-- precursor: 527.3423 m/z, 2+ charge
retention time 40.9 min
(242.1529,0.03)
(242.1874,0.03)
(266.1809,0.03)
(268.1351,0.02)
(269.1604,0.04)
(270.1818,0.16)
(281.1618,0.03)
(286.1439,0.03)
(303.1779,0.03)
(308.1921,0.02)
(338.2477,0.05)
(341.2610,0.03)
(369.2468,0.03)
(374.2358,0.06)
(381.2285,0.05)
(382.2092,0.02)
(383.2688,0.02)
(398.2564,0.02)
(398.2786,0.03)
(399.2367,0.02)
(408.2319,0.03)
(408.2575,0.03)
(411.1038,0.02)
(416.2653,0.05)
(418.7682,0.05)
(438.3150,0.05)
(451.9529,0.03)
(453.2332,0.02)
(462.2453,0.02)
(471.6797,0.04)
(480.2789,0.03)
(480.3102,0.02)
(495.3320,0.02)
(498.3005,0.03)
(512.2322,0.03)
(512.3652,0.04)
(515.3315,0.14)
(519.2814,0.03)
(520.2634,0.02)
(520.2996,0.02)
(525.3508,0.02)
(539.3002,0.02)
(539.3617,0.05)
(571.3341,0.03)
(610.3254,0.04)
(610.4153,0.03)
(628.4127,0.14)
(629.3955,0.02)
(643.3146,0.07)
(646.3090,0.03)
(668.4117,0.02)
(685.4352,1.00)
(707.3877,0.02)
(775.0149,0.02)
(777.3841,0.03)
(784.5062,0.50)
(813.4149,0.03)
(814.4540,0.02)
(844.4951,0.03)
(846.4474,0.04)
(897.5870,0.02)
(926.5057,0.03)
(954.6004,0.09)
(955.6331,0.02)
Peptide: VGLVGLVLQR
Conf.: almost certain, 99%
Calculated monoisotopic mass: 1052.6706 Da
Precursor mass error: -0.5 ppm
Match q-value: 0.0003
Protein match: Disulfide bond formation protein B (CCNA_02279, A0A0H3CBN9)
Organism: Caulobacter vibrioides
Measured neutral mass: 1052.670 Da
Cleavage: one end was not made by the enzyme
Residues whose order the peaks leave open: Q9-R10
Assignments: 242.19 -> a3 | 270.18 -> b3 | 303.18 -> y2 | 369.25 -> b4 | 383.27 -> internal-LVGL | 399.24 -> y3-NH3 | 408.26 -> b5-H2O | 416.27 -> y3 | 498.30 -> y4-NH3 | 515.33 -> y4 | 539.36 -> b6 | 628.41 -> y5 | 668.41 -> y6-NH3 | 685.44 -> y6 | 784.51 -> y7 | 897.59 -> y8 | 954.60 -> y9

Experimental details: The sample comes from Caulobacter vibrioides NA1000. Conditions of this sample: strain: NA1000; material: whole cells. For digestion, trypsin was used. The experiment used timsTOF Pro as its mass spectrometer.